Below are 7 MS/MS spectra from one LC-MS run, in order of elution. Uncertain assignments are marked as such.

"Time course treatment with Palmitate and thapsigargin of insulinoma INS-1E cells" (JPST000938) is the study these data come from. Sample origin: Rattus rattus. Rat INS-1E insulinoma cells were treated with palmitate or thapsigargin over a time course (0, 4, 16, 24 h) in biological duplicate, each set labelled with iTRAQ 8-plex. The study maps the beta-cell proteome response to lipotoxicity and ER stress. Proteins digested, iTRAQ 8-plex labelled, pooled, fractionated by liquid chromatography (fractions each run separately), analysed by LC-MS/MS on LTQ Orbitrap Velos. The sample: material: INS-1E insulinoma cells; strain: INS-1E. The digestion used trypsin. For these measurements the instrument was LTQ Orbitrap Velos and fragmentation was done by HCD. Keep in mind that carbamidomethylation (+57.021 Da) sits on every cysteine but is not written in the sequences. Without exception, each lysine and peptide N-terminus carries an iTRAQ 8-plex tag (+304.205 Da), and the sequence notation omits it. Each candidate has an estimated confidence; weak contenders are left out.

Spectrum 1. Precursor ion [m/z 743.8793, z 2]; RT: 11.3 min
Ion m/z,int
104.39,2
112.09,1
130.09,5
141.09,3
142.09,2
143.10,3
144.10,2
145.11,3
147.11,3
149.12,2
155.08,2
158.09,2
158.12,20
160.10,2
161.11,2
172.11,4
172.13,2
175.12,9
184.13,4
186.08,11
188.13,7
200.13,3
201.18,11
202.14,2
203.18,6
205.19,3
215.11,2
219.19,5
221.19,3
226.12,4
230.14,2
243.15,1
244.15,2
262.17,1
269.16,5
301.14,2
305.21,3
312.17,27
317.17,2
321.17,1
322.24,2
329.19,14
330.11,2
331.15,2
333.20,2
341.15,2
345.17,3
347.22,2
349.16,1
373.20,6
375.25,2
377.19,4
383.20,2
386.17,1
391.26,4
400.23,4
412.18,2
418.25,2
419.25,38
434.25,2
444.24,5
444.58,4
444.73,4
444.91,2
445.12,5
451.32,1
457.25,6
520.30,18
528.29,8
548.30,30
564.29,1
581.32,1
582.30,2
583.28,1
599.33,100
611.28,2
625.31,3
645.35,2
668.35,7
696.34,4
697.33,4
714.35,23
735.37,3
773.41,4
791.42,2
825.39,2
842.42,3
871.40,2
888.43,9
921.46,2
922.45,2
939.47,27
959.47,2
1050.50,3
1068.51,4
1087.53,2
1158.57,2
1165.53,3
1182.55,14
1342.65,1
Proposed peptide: NEPQN[+0.9840]AAGAPGR
Reliability: confident, 99%
Theoretical neutral mass: 1485.7479 Da
Peak identities: imm. R-NH3 = 112.09, int(PG) = 155.08, y1-NH3 = 158.09, y1 = 175.12, y2-NH3 = 215.11, int(PQ) = 226.12, whole tag = 305.21, y3-NH3 = 312.17, y3 = 329.19, int(PQN[+0.9840]) = 341.15, y4-NH3 = 383.20, int(QN[+0.9840]AA) = 386.17, a1 = 391.26, y4 = 400.23, int(PQN[+0.9840]A) = 412.18, b1 = 419.25, y5 = 457.25, a2 = 520.30, y6 = 528.29, b2 = 548.30, y7-NH3 = 582.30, y7 = 599.33, b3 = 645.35, y8-NH3 = 697.33, y8 = 714.35, p-NH3++ = 735.37, b4 = 773.41, y9-NH3 = 825.39, y9 = 842.42, b5-NH3 = 871.40, b5 = 888.43, y10-NH3 = 922.45, y10 = 939.47, b6 = 959.47, y11-H2O = 1050.50, y11 = 1068.51, b8 = 1087.53, b9 = 1158.57

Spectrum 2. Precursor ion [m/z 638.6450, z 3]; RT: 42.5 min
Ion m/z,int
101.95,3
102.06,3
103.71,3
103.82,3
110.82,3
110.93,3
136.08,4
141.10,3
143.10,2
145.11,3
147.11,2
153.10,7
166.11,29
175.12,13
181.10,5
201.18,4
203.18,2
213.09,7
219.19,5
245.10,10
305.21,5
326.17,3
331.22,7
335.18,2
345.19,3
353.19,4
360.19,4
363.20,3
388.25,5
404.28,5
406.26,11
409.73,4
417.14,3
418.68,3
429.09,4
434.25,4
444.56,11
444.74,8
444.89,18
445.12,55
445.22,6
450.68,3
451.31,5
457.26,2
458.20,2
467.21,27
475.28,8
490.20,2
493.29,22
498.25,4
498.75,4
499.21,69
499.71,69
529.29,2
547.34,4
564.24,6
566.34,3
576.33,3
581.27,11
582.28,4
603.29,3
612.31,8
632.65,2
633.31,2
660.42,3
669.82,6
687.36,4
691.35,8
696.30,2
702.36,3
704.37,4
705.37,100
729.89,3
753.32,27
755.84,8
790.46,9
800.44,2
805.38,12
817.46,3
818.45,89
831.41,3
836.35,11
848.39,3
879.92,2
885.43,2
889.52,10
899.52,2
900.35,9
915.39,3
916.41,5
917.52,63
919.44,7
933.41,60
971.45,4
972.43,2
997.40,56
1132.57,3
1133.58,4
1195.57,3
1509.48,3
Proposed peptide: TSPDLVPM[+15.9949]GDW[+31.9898]TSR
Reliability: fairly confident, 90%
Theoretical neutral mass: 1912.9143 Da; From protein: AP-2 complex subunit alpha-2 (Ap2a2, P18484); Position in protein: 178-191
Peak identities: y1 = 175.12, int(PD) = 213.09, int(PM[+15.9949]) = 245.10, whole tag = 305.21, int(PDL) = 326.17, y3-H2O = 345.19, y3 = 363.20, b1 = 406.26, int(PM[+15.9949]GD) = 417.14, y7-CH4SO++ = 418.68, y7++ = 450.68, y8-CH4SO++ = 467.21, b2-H2O = 475.28, y8-H2O++ = 490.20, b2 = 493.29, y8++ = 499.21, y8++ 13C = 499.71, y4-NH3 = 564.24, y4 = 581.27, b4-H2O = 687.36, y5 = 696.30, b4 = 705.37, y6 = 753.32, a5 = 790.46, b5-H2O = 800.44, b5 = 818.45, y7-CH4SO = 836.35, a6 = 889.52, b6-H2O = 899.52, y7 = 900.35, b6 = 917.52, y8-CH4SO = 933.41, y8 = 997.40

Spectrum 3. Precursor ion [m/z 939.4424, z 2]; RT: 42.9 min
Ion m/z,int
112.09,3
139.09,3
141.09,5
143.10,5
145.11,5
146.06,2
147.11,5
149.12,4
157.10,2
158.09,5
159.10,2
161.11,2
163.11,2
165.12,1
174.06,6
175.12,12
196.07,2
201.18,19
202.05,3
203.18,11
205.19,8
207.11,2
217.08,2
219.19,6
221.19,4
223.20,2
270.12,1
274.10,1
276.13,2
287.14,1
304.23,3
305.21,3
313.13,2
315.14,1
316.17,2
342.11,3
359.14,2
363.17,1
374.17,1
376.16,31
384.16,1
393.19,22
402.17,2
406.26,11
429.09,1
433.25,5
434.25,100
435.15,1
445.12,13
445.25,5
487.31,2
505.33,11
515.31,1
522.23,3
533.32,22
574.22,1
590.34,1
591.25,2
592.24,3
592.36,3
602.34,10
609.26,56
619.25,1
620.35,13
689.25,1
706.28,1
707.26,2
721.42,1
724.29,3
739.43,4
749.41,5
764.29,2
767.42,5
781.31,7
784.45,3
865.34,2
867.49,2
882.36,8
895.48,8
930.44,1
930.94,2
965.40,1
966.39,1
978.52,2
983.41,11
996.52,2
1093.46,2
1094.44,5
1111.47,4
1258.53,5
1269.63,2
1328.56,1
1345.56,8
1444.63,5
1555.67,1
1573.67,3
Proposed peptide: EVSFQTTGDSEW[+31.9898]R
Reliability: fairly confident, 90%
Theoretical neutral mass: 1876.8746 Da; From protein: Complement component 1 Q subcomponent-binding protein, mitochondrial (C1qbp, O35796); Position in protein: 205-217
Peak identities: imm. R-NH3 = 112.09, y1-NH3 = 158.09, y1 = 175.12, int(SE) = 217.08, int(TGD) = 274.10, int(FQ) = 276.13, whole tag = 305.21, int(SFQ) = 363.17, y2-NH3 = 376.16, y2 = 393.19, a1 = 406.26, b1 = 434.25, int(SEW[+31.9898]) = 435.15, a2 = 505.33, b2-H2O = 515.31, y3 = 522.23, b2 = 533.32, y4-H2O = 591.25, y4-NH3 = 592.24, a3 = 592.36, b3-H2O = 602.34, y4 = 609.26, b3 = 620.35, y5-H2O = 706.28, y5-NH3 = 707.26, y5 = 724.29, a4 = 739.43, b4-H2O = 749.41, y6-NH3 = 764.29, b4 = 767.42, y6 = 781.31, y7-NH3 = 865.34, a5 = 867.49, y7 = 882.36, b5 = 895.48, p-H2O++ = 930.44, p-NH3++ = 930.94, y8-H2O = 965.40, y8-NH3 = 966.39, b6-H2O = 978.52, y8 = 983.41, b6 = 996.52, y9-H2O = 1093.46, y9-NH3 = 1094.44, y9 = 1111.47, y10 = 1258.53, b9 = 1269.63, y11 = 1345.56, y12 = 1444.63

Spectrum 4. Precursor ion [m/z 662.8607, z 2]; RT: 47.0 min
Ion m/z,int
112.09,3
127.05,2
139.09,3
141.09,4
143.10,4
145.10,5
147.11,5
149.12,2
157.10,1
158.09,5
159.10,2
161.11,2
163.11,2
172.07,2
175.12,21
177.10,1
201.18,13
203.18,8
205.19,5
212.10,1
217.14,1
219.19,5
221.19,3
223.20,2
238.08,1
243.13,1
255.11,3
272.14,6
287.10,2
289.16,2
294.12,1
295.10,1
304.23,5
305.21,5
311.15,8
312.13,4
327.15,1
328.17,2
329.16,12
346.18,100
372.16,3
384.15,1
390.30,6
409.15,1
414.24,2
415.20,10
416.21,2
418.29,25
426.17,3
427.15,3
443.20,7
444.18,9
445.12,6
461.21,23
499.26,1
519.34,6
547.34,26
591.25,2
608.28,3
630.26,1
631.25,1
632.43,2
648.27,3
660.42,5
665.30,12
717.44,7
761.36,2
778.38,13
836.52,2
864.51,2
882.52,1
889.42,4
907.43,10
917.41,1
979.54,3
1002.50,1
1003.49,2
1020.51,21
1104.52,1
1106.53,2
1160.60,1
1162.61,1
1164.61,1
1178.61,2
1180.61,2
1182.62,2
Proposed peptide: LEIGFN[+0.9840]GNR
Reliability: confident, 99%
Theoretical neutral mass: 1323.7090 Da
Peak identities: imm. R-NH3 = 112.09, y1-NH3 = 158.09, int(GN) = 172.07, y1 = 175.12, int(EI) = 243.13, y2-NH3 = 272.14, int(N[+0.9840]GN) = 287.10, y2 = 289.16, whole tag = 305.21, y3-H2O = 328.17, y3-NH3 = 329.16, y3 = 346.18, a1 = 390.30, b1 = 418.29, y4-H2O = 443.20, y4-NH3 = 444.18, y4 = 461.21, a2 = 519.34, b2 = 547.34, y5-NH3 = 591.25, y5 = 608.28, a3 = 632.43, y6-NH3 = 648.27, b3 = 660.42, y6 = 665.30, b4 = 717.44, y7-NH3 = 761.36, y7 = 778.38, a5 = 836.52, b5 = 864.51, y8-H2O = 889.42, y8 = 907.43, b6 = 979.54

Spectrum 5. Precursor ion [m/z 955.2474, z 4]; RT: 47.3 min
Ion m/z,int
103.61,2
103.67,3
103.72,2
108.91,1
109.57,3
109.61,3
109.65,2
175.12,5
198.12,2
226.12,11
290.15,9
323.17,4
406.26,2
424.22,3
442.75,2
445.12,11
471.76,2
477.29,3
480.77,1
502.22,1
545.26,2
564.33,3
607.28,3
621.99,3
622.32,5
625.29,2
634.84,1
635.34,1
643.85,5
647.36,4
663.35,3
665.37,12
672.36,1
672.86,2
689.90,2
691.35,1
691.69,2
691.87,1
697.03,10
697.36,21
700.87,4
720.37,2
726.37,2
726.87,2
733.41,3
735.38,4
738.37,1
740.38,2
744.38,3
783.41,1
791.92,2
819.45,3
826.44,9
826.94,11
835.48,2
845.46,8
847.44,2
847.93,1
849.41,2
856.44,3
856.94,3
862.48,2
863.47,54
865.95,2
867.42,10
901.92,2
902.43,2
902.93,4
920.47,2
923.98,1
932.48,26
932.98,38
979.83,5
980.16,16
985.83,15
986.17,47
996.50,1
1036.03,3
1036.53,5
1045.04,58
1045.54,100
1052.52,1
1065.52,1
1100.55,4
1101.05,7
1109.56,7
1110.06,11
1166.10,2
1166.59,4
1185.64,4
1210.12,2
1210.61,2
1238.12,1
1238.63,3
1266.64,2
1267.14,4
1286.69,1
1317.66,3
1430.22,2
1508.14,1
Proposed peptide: TASTPTPPQTGGSLEPQPN[+0.9840]GESPQVAVIIRPDDR
Reliability: fairly confident, 90%
Theoretical neutral mass: 3816.9437 Da
Peak identities: y1 = 175.12, y2 = 290.15, int(PPQ) = 323.17, b1 = 406.26, int(TPPQ) = 424.22, y7++ = 442.75, b2 = 477.29, y4 = 502.22, b3 = 564.33, y17+++ = 621.99, int(PTPPQT) = 622.32, b4-H2O = 647.36, b4 = 665.37, y12++ = 689.90, y19+++ = 697.03, y19+++ 13C = 697.36, y13++ = 733.41, y15++ = 826.44, y15++ 13C = 826.94, a6 = 835.48, b6-H2O = 845.46, b6 = 863.47, y17-NH3++ = 923.98, y17++ = 932.48, y17++ 13C = 932.98, y28+++ = 985.83, y28+++ 13C = 986.17, y18++ = 996.50, y19-H2O++ = 1036.03, y19-NH3++ = 1036.53, y19++ = 1045.04, y19++ 13C = 1045.54, y20-H2O++ = 1100.55, y20-NH3++ = 1101.05, y20++ = 1109.56, y20++ 13C = 1110.06, y21++ = 1166.10, y21++ 13C = 1166.59, b9 = 1185.64, y23++ = 1238.12, y23++ 13C = 1238.63, y24++ = 1266.64, y24++ 13C = 1267.14, b10 = 1286.69

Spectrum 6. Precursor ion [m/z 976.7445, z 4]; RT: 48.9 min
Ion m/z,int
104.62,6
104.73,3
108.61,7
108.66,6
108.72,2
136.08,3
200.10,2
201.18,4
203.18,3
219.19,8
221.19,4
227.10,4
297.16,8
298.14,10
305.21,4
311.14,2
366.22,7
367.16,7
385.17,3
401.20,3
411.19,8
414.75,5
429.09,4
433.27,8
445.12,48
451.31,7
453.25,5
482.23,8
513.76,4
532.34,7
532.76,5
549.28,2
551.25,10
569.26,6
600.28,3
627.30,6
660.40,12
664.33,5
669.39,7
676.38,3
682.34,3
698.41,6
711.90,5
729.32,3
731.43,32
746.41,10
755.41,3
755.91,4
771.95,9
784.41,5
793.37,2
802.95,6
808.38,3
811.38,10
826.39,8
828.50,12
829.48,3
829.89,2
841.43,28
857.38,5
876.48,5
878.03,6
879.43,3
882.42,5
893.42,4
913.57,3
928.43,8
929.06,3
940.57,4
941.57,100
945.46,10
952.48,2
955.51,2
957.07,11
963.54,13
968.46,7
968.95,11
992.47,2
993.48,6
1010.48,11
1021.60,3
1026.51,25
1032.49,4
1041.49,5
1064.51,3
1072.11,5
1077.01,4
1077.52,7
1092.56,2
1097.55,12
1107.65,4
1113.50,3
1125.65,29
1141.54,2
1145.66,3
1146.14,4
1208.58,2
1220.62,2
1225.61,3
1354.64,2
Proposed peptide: QVQAPLPSPEASLEAQPAQGVM[+15.9949]EQAGQGDW[+31.9898]K
Reliability: leaning, 70%
Other possibilities: QVQAPLPSPEASLEAQP[+15.9949]AQGVMEQAGQGDW[+31.9898]K (doubtful, 15%)
Positional isomers that this scan does not fully resolve.
From protein: Holocarboxylase synthetase (Hlcs, D4AA38); Position in protein: 192-222
Peak identities for the leading candidate: int(QA) = 200.10, int(PE) = 227.10, int(QAP) = 297.16, int(PEA) = 298.14, whole tag = 305.21, int(SPEA) = 385.17, int(EASL) = 401.20, int(PSPE) = 411.19, b1 = 433.27, y1 = 451.31, int(PAQGV) = 453.25, int(PSPEA) = 482.23, y6++ = 513.76, b2 = 532.34, y7++ = 549.28, int(PSPEAS) = 569.26, int(PAQGVM[+15.9949]) = 600.28, int(PEASLE) = 627.30, b3 = 660.40, y2 = 669.39, b4 = 731.43, y3 = 784.41, y4 = 841.43, y13++ = 893.42, a6 = 913.57, b6 = 941.57, y15-H2O++ = 968.46, y15-NH3++ = 968.95, b7-NH3 = 1021.60, y6 = 1026.51, y16-H2O++ = 1032.49, y16++ = 1041.49, y17++ = 1077.01, y17++ 13C = 1077.52, y7 = 1097.55, b8-H2O = 1107.65, b8 = 1125.65, y18++ = 1141.54, y8-NH3 = 1208.58, y8 = 1225.61, y9 = 1354.64

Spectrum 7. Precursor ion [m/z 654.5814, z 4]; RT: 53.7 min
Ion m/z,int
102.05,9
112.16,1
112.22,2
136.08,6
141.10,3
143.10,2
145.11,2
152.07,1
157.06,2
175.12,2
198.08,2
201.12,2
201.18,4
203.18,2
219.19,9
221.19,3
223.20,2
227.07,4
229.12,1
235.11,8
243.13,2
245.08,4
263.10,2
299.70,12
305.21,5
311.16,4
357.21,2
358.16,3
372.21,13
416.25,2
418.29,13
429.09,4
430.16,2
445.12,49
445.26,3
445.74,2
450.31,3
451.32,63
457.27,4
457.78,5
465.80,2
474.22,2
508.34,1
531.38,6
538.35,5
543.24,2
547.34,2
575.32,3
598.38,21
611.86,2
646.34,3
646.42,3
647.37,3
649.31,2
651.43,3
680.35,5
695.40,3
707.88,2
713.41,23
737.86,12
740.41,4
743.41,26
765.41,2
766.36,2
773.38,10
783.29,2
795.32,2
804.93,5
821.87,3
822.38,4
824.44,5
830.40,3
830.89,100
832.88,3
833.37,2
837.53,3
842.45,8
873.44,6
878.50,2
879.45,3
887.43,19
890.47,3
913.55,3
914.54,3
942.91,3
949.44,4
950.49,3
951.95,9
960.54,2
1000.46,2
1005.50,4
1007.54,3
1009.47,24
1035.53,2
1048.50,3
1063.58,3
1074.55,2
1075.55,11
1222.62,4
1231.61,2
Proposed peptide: IEW[+31.9898]LESHQDADIEDFK
Reliability: fairly confident, 90%
Theoretical neutral mass: 2614.3012 Da; From protein: Endoplasmic reticulum chaperone BiP (Hspa5, P06761); Position in protein: 602-617
Peak identities: imm. E = 102.05, int(DI-CO) = 201.12, int(ED-H2O) = 227.07, int(DI) = 229.12, int(DF-CO) = 235.11, int(LE) = 243.13, int(ED) = 245.08, int(DF) = 263.10, y2++ = 299.70, whole tag = 305.21, y3++ = 357.21, int(DIE) = 358.16, b1 = 418.29, int(QDAD) = 430.16, y1 = 451.32, b2 = 547.34, y2 = 598.38, b8++ = 680.35, y3-H2O = 695.40, y3 = 713.41, b9++ = 737.86, b3 = 765.41, b10++ = 773.38, b11-H2O++ = 821.87, b11-NH3++ = 822.38, y4-H2O = 824.44, b11++ = 830.89, y4 = 842.45, b4 = 878.50, b12++ = 887.43, b13++ = 951.95, b14-H2O++ = 1000.46, b5 = 1007.54, b14++ = 1009.47, b7 = 1231.61